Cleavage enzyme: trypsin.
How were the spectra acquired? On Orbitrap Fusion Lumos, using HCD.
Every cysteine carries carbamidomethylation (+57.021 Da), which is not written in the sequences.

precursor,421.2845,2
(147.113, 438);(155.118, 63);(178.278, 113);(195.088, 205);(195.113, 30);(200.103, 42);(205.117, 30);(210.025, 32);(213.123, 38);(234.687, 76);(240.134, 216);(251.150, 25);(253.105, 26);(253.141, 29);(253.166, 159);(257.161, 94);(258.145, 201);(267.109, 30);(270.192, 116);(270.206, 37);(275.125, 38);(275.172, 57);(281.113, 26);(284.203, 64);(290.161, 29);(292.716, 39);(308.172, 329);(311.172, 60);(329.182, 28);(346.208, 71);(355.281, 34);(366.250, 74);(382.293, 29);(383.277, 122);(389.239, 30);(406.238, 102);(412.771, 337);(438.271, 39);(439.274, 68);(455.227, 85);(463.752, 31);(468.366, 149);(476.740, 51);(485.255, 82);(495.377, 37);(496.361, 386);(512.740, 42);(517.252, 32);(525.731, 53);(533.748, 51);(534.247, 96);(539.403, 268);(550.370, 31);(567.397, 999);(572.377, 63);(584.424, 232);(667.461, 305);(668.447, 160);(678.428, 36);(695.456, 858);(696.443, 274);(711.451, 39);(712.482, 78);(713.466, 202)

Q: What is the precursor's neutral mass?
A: That works out to 840.554 Da: (m/z − 1.00728) × 2.

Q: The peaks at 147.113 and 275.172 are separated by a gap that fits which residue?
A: The match is glutamine (Q): gap 128.059, residue mass 128.059.

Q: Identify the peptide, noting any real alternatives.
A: {"IRIIAQK": "99%"}

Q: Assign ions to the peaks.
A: 147.113 y1, 275.172 y2, 346.208 y3, 572.377 y5, 270.192 b2, 383.277 b3, 496.361 b4, 567.397 b5, 284.203 b5^2, 695.456 b6, 257.161 y2-18, 258.145 y2-17, 329.182 y3-17, 711.451 y6-17, 253.166 b2-17, 366.250 b3-17, 550.370 b5-17, 678.428 b6-17, 355.281 a3, 468.366 a4, 539.403 a5, 667.461 a6, 412.771 p-17^2, 200.103 internal AQ

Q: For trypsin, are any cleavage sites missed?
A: 1 altogether: after R2.

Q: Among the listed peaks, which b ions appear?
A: b2, b3, b4, b5 and b6.